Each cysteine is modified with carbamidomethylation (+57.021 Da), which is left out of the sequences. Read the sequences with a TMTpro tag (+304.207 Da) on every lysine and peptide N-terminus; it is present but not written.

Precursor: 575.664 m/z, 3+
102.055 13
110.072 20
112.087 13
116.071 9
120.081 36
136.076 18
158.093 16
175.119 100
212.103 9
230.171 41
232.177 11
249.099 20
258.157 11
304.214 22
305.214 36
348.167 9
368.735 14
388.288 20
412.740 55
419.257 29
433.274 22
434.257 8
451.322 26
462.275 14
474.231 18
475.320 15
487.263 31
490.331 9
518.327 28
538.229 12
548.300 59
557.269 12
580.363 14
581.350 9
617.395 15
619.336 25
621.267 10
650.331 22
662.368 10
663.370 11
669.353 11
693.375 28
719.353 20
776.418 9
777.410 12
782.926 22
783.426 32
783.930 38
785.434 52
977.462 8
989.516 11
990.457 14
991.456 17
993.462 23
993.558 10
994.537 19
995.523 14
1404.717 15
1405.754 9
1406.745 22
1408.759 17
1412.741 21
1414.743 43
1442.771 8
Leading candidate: NVVQEDEKR (confident, 99%)
Modified residues: only the fixed ones
Formula: C61[13C]14H127N17[15N]4O24
Theoretical neutral mass: 1723.9714 Da
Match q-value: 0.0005
Precursor neutral mass: 1723.970 Da
Peaks accounted for: 102.06: imm E | 112.09: imm R-NH3 | 158.09: y1-NH3 | 175.12: y1 | 304.21: y2++ | 305.21: cleaved tag | 368.74: y3++ | 419.26: b1 | 490.33: a2 | 518.33: b2 | 617.40: b3 | 989.52: b6

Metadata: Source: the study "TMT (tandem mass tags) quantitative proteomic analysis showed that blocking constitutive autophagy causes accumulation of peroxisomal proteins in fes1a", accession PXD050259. The material is from Arabidopsis thaliana. Experimental condition: material: seedlings; medium: MS solid medium. Digestion of the proteins employed trypsin. How were the spectra acquired? On Q Exactive HF, using HCD.